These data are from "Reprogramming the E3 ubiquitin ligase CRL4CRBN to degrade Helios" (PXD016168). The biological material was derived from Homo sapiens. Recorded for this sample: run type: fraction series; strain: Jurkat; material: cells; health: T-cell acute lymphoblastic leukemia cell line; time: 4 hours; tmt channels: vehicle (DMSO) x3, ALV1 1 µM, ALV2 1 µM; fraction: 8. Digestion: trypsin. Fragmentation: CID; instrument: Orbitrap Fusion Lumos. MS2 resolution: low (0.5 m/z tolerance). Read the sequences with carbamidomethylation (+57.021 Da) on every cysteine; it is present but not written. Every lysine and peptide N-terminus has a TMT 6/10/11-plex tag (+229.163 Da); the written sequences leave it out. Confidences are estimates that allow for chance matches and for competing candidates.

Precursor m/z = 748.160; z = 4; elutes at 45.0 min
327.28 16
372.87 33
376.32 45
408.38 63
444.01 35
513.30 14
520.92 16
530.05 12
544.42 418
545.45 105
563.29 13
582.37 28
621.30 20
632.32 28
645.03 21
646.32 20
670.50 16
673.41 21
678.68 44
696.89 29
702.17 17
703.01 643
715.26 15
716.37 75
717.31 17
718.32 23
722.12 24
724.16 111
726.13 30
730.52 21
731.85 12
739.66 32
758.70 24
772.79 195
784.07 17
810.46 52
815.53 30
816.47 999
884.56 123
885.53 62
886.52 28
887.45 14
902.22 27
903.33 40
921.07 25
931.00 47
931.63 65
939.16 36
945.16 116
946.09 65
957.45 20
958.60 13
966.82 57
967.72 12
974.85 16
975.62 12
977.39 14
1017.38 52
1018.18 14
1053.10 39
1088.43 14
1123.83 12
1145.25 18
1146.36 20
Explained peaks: y1 = 376.32, y3 = 544.42, y3 isotope = 545.45, b4 = 673.41, b17(3+) = 703.01, y12(2+) = 724.16, y5 = 730.52, b12(2+) = 772.79, b6 = 815.53, b21(3+) = 816.47, y7 = 884.56, y7 isotope = 885.53, y14(2+) = 931.00, y15(2+) = 966.82, y16(2+) = 1017.38
Suggested sequence: GPECAAAATAGKPPRPDGPADPAK
Assignment confidence: 0.99
Modified residues: only the fixed ones
Chemical formula: C121[13C]12H216N33[15N]3O39S
Monoisotopic mass: 2988.6060 Da
Explained intensity: 68%
Bonds covered: 10 of 23
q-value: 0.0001
Source protein: Retinoic acid-induced protein 1 (RAI1, Q7Z5J4)
Protein's organism: Homo sapiens